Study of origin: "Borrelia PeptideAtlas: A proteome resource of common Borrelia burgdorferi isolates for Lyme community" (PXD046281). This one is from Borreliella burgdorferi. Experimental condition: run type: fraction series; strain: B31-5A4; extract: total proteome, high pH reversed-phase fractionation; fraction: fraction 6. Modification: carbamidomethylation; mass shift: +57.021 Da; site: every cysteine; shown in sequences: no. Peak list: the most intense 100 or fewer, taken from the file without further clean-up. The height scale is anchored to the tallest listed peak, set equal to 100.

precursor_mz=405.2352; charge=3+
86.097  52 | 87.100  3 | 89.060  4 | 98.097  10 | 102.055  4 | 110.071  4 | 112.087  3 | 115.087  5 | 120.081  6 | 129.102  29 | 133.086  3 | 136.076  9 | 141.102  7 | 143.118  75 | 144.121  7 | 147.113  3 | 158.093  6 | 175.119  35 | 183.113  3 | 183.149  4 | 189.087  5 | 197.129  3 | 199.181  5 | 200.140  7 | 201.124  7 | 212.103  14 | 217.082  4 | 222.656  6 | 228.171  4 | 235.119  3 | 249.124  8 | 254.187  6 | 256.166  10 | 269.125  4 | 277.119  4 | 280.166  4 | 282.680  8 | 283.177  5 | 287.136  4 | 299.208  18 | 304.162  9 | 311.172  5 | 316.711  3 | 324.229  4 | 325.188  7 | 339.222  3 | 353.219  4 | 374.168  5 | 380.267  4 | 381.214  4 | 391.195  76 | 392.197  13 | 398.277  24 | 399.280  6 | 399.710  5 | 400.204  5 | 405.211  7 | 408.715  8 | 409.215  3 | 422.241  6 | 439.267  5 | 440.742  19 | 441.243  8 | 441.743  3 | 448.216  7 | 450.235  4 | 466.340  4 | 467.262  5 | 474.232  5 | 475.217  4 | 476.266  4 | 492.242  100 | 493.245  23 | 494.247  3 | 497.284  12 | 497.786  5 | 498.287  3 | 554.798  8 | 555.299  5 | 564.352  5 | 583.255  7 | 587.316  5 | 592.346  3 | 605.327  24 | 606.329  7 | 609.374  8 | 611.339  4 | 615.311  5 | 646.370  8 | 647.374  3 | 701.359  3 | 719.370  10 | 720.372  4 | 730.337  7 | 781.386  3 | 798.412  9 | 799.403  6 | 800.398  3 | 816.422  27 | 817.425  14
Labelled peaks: none
First choice: no reliable match